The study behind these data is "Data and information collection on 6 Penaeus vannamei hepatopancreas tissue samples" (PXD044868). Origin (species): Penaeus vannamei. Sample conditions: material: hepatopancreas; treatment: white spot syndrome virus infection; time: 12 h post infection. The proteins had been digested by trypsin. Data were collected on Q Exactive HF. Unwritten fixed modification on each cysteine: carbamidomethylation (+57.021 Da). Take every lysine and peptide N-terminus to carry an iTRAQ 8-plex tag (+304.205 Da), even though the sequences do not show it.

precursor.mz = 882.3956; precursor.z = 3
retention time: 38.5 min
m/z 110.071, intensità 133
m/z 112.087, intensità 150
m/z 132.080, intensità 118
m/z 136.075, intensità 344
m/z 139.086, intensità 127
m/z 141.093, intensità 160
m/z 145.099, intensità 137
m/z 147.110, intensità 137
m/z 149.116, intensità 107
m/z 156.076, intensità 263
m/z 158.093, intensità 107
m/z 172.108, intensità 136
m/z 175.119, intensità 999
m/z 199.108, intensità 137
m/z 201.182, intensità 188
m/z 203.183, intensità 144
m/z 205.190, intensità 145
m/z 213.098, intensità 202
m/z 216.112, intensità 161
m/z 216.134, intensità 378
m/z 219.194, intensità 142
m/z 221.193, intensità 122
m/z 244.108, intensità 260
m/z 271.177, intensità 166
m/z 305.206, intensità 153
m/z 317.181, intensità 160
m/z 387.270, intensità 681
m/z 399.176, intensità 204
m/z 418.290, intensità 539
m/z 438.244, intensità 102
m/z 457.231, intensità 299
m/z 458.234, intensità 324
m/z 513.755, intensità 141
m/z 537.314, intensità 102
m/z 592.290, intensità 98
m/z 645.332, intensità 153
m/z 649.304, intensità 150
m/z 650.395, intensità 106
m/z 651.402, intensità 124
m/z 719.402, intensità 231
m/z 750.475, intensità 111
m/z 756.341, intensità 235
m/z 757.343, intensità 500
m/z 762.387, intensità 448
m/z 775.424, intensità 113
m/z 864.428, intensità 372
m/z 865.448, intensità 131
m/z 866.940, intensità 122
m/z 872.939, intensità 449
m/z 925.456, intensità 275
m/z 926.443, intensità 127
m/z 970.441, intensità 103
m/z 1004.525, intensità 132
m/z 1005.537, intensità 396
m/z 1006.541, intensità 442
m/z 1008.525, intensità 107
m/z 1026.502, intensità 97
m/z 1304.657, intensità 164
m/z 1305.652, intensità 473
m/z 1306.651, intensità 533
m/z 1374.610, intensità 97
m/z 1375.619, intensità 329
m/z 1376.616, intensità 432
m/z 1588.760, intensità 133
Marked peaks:
* 156.076 = y1 +H
* 213.098 = y2 +G
* 399.176 = y3 +W
* 970.441 = y9
* 592.290 = b3 +GDD
* 649.304 = b4 +G
* 762.387 = b5 +L
* 925.456 = b6 +Y
* 1026.502 = b7 +T
* 110.071 = imm H
* 136.075 = imm Y
Proposed peptides:
* GDDGLYTCTATSEGGETQVWGH [high]
Modified residues: only the fixed ones | Calculated mass: 2644.1654 Da | Precursor mass error: -0.2 ppm | Taxon: Penaeus vannamei | Termini: one end was not made by the enzyme